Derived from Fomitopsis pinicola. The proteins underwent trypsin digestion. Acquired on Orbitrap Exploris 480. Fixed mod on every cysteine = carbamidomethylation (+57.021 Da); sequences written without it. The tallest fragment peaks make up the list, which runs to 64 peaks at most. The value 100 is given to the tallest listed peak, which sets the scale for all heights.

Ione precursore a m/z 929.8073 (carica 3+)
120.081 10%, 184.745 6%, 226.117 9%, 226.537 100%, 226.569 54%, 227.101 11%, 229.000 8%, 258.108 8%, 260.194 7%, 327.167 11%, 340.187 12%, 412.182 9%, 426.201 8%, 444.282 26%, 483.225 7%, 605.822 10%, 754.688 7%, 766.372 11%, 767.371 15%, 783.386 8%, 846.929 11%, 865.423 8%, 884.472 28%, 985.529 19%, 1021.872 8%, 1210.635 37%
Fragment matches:
y2 260.194
y4 444.282
y8 884.472
y9 985.529
y11 1210.635
y11^2 605.822
y16^2 846.929
b8 783.386
b5-H2O 426.201
internal-PQT 327.167
internal-PEL 340.187
internal-QPEG 412.182
What it could be:
1. EGSVAPELIAQPEGQAPQTPVEDPSLK, high
Modifications: none; Molecular formula: C121H195N31O44; Monoisotopic mass: 2786.3974 Da; Intensity explained: 42%; Backbone bonds with an ion: 7 of 26; Protein match: Caprin-1 dimerization domain-containing protein (FOMPIDRAFT_1163614, S8FEH1); Measured neutral mass: 2786.400 Da; Stretches of unproven order: E1-L8, I9-Q11, P12-A16, P17-Q18, P20-D23, P24-S25, L26-K27